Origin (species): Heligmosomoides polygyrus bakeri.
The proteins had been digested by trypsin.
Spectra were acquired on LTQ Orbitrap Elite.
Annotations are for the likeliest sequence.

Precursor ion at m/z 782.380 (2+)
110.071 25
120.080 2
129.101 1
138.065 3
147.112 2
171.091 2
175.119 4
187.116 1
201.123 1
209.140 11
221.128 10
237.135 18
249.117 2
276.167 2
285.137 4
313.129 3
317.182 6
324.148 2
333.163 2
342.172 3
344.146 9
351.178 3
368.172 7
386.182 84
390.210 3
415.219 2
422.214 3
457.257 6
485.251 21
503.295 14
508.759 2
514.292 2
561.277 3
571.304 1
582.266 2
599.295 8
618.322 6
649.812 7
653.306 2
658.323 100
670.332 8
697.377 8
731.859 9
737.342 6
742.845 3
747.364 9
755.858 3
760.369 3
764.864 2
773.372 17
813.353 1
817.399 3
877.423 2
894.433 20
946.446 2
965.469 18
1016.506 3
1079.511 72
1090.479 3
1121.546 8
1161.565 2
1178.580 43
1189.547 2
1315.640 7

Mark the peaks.
110.071: immonium H
120.080: immonium F
175.119: y1
209.140: internal-HV-CO
221.128: a2
237.135: internal-HV
276.167: y2
285.137: internal-FH
351.178: internal-HVN
368.172: b3-H2O
386.182: b3
390.210: y3
422.214: internal-HVNA
457.257: a4
485.251: b4
503.295: y4
582.266: b5-NH3
599.295: b5
618.322: y5
649.812: y11-NH3++
653.306: b6-NH3
658.323: y11++
670.332: b6
731.859: y12++
747.364: y6
773.372: precursor-H2O++
817.399: b7
894.433: y7
946.446: b8
965.469: y8
1079.511: y9
1161.565: y10-NH3
1178.580: y10
1315.640: y11

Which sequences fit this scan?
- TFHVNAFEDLNTR [very strong, 99%]